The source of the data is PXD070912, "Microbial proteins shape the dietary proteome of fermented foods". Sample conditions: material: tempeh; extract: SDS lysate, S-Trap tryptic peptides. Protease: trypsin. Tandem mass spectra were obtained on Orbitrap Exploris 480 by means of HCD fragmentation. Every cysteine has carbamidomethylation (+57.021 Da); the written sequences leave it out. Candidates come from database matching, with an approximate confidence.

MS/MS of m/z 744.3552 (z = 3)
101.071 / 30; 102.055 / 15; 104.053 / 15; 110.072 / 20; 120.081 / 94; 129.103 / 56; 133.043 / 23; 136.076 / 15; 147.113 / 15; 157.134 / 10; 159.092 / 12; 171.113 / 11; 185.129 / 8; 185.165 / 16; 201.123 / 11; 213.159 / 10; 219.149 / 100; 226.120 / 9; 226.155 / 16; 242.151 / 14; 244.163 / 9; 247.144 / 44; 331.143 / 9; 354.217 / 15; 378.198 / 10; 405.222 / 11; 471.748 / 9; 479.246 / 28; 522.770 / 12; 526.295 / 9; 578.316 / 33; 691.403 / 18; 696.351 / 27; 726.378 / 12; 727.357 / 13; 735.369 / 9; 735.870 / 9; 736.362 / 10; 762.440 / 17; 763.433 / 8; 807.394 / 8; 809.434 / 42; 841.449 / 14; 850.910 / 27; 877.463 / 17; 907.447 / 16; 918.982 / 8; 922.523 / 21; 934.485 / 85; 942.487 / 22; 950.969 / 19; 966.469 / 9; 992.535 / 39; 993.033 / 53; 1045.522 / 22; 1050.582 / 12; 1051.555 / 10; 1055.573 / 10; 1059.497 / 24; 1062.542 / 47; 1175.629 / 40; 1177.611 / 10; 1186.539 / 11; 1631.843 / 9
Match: LGCSISALDKSSDDYEMIVK
Confidence in the match: 90%
Calculated monoisotopic mass: 2230.0497 Da
Precursor mass error: -2.7 ppm
Explained intensity: 19%
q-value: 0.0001
Precursor neutral mass: 2230.044 Da
Residues the ladder does not order: A7-K10, S11-V19
Ion assignments:
101.071 / 30 (none); 102.055 / 15 (immonium E); 104.053 / 15 (immonium M); 110.072 / 20 (none); 120.081 / 94 (none); 129.103 / 56 (y_1-H2O); 133.043 / 23 (immonium C(cam)); 136.076 / 15 (immonium Y); 147.113 / 15 (y_1); 157.134 / 10 (none); 159.092 / 12 (none); 171.113 / 11 (b_2); 185.129 / 8 (none); 185.165 / 16 (none); 201.123 / 11 (none); 213.159 / 10 (none); 219.149 / 100 (none); 226.120 / 9 (none); 226.155 / 16 (none); 242.151 / 14 (none); 244.163 / 9 (none); 247.144 / 44 (none); 331.143 / 9 (b_3); 354.217 / 15 (none); 378.198 / 10 (none); 405.222 / 11 (none); 471.748 / 9 (none); 479.246 / 28 (none); 522.770 / 12 (none); 526.295 / 9 (none); 578.316 / 33 (none); 691.403 / 18 (none); 696.351 / 27 (none); 726.378 / 12 (none); 727.357 / 13 (none); 735.369 / 9 (none); 735.870 / 9 (none); 736.362 / 10 (none); 762.440 / 17 (none); 763.433 / 8 (none); 807.394 / 8 (y_14++); 809.434 / 42 (none); 841.449 / 14 (none); 850.910 / 27 (y_15++); 877.463 / 17 (none); 907.447 / 16 (y_16++); 918.982 / 8 (none); 922.523 / 21 (none); 934.485 / 85 (none); 942.487 / 22 (none); 950.969 / 19 (y_17++); 966.469 / 9 (none); 992.535 / 39 (none); 993.033 / 53 (none); 1045.522 / 22 (none); 1050.582 / 12 (none); 1051.555 / 10 (none); 1055.573 / 10 (none); 1059.497 / 24 (y_19++); 1062.542 / 47 (none); 1175.629 / 40 (none); 1177.611 / 10 (none); 1186.539 / 11 (y_10); 1631.843 / 9 (none)
Further peaks fit a co-eluting peptide: FVPKQPNMILQGDAIVTSSGK (3+), giving 247.14 b_2; 378.20 y_4; 479.25 y_5; 578.32 y_6; 691.40 y_7; 762.44 y_8; 877.46 y_9; 934.49 y_10; 942.49 b_8; 1055.57 b_9; 1062.54 y_11; 1175.63 y_12